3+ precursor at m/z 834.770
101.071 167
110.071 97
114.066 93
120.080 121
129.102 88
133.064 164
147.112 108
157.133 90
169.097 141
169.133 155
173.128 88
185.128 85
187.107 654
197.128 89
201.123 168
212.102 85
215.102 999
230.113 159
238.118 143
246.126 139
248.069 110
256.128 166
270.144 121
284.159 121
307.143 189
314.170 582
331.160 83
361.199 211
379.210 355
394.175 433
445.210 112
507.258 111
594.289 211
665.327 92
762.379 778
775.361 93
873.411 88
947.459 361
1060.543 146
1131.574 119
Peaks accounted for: 101.071 imm. Q, 129.102 y(1)-H2O, 147.112 y(1), 157.133 int. LA-CO, 169.097 int. PA, 169.133 int. PV-CO, 173.128 int. SL-CO, 185.128 int. LA, 187.107 a(2), 197.128 int. PV, 201.123 int. SL, 212.102 int. TQ-H2O, 215.102 b(2), 230.113 int. TQ, 238.118 int. PAS-H2O, 248.069 int. SC(cam), 256.128 int. PAS, 284.159 int. PVS, 307.143 y(2), 314.170 b(3), 331.160 int. TQT, 394.175 y(3), 445.210 b(4), 507.258 y(4), 594.289 y(5), 665.327 y(6), 762.379 y(7), 775.361 b(7), 873.411 y(8)-NH3, 947.459 y(9), 1060.543 y(10), 1131.574 y(11)
Proposed sequence: DVVMTQTPVSLSLAIGQPASISC(cam)K
Match confidence: 0.99
Mods: carbamidomethylation on C23
Chemical formula: C107H184N28O36S2
Theoretical neutral mass: 2501.2869 Da
Explained intensity: 84%
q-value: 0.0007
Order not shown by the fragments: D1-V2, T5-T7, P8-L13, G16-Q17

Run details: Source organism: Rattus norvegicus. Experimental condition: method: nanoLC-MS/MS, data-dependent acquisition, label-free. Protein cleavage by trypsin.